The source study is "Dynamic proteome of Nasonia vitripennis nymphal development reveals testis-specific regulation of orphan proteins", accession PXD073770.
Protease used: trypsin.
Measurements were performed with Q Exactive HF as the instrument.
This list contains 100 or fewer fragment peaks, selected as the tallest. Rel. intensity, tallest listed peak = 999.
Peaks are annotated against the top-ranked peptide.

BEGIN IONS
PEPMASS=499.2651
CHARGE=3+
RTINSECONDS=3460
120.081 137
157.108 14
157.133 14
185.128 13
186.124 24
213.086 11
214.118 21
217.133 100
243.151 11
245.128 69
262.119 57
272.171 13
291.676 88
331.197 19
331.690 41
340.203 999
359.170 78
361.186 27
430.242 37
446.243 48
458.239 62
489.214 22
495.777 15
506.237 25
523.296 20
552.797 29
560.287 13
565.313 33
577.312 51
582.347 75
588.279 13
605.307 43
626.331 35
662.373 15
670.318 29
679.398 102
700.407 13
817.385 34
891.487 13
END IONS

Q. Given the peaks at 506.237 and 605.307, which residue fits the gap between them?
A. Here the gap is 99.070, a match for valine (V) with its residue mass of 99.068.

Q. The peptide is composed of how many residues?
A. The peptide is 13 residues long.

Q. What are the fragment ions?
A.
mz,ion
272.171,y2
243.151,y4++
582.347,y5
291.676,y5++
679.398,y6
340.203,y6++
446.243,y8++
495.777,y9++
552.797,y10++
626.331,y11++
245.128,b2
506.237,b4
605.307,b5
817.385,b7
157.108,y1-H2O
662.373,y6-NH3
331.690,y6-NH3++
489.214,b4-NH3
588.279,b5-NH3
217.133,a2
577.312,a5
186.124,internal-NV-CO
213.086,internal-PD
214.118,internal-NV
262.119,internal-FN
359.170,internal-PFN
361.186,internal-FNV
458.239,internal-PFNV
670.318,internal-PFNVPD
120.081,imm. F

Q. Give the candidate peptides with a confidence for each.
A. {"FPFNVPDPPGRPR": "99%"}